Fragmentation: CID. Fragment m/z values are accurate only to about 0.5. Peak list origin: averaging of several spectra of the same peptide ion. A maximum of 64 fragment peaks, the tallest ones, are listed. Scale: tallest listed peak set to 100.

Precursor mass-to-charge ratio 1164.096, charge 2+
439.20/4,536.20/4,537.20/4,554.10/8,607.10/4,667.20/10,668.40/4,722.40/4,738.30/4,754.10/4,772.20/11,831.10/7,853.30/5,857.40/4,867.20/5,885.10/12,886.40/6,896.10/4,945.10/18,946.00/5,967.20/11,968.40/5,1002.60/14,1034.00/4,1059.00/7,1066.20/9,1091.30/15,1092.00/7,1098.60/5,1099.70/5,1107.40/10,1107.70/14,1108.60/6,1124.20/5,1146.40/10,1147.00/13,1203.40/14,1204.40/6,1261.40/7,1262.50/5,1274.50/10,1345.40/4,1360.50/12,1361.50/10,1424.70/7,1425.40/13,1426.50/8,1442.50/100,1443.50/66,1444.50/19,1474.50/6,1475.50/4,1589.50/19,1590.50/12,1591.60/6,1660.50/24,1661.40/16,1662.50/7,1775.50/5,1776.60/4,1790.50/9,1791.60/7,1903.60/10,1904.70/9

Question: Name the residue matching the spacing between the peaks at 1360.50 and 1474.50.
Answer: The gap equals 114.00 and corresponds to asparagine (N), which has a residue mass of 114.04.

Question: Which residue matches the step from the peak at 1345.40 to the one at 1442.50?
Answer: The two peaks differ by 97.10; this matches proline (P), residue mass 97.05.

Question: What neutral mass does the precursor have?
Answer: Multiplying (m/z − 1.00728) by 2 gives a neutral mass of 2326.177 Da.

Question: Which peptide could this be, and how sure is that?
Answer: IPLDLDAFPAAHVNGC[+57.0215]VLYNK (near certain, 99%)

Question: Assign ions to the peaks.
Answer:
1442.50,y13
1443.50,y13 13C
1660.50,y15
1589.50,y14
945.10,y17++
1661.40,y15 13C
1203.40,y10
1002.60,y18++
1107.70,y20++
1425.40,y13-NH3
1360.50,b13
1590.50,y14 13C
885.10,b8
967.20,y8
667.20,b6
1903.60,b18
1274.50,y11
1361.50,b13 13C
1904.70,b18 13C
1066.20,y9
1790.50,b17
1426.50,y13-NH3 13C
1261.40,b12
1791.60,b17 13C
1059.00,y19++
1204.40,y10 13C
1474.50,b14
1124.20,b11
1262.50,b12 13C
853.30,y7
1775.50,y16
867.20,b8-H2O
1475.50,b14 13C
857.40,a8
738.30,b7
439.20,b4
1345.40,y12
1776.60,y16 13C